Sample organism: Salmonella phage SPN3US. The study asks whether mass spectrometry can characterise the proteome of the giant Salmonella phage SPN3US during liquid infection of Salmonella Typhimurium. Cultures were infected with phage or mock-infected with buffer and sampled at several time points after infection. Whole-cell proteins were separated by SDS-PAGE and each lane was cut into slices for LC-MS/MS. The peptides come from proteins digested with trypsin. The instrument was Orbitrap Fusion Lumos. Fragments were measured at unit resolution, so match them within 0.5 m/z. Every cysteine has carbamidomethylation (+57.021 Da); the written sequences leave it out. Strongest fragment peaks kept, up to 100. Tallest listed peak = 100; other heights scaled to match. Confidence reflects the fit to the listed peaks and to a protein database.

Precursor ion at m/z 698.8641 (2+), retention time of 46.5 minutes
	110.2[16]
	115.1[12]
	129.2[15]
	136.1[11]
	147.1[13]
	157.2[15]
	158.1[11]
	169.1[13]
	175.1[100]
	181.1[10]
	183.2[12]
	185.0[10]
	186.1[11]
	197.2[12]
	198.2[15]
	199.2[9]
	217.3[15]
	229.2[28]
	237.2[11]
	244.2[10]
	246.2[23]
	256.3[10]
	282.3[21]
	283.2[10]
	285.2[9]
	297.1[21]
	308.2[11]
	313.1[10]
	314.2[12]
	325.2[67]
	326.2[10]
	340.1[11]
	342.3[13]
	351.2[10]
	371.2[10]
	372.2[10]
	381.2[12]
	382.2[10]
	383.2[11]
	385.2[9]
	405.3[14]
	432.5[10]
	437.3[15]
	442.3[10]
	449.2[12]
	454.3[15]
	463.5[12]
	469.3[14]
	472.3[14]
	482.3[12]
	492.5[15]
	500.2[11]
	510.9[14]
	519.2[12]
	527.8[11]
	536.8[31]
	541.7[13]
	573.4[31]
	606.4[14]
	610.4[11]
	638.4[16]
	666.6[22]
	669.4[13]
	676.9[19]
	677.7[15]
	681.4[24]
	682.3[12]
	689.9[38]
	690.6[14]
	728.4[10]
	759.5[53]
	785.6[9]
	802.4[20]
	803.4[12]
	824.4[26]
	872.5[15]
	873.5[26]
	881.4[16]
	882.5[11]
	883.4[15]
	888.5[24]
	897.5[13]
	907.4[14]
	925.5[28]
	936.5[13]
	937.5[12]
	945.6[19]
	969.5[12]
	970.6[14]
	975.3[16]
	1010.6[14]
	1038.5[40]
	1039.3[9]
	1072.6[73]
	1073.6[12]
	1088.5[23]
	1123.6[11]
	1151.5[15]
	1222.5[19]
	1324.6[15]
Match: [Glu->pyro-Glu]-EGRPSEGETLIAR, 70%
Marked peaks: y1-H2O = 157.2 | b2 = 169.1 | y1 = 175.1 | y2 = 246.2 | a3 = 297.1 | b3-NH3 = 308.2 | b3 = 325.2 | b4-NH3 = 405.3 | y4-H2O = 454.3 | y4 = 472.3 | y10²⁺ = 536.8 | y5 = 573.4 | b6 = 638.4 | precursor-H2O²⁺ = 689.9 | y7 = 759.5 | b8 = 824.4 | y8 = 888.5 | b9-H2O = 907.4 | b9 = 925.5 | b10 = 1038.5 | b10 13C = 1039.3 | y10 = 1072.6 | y10 13C = 1073.6 | b11 = 1151.5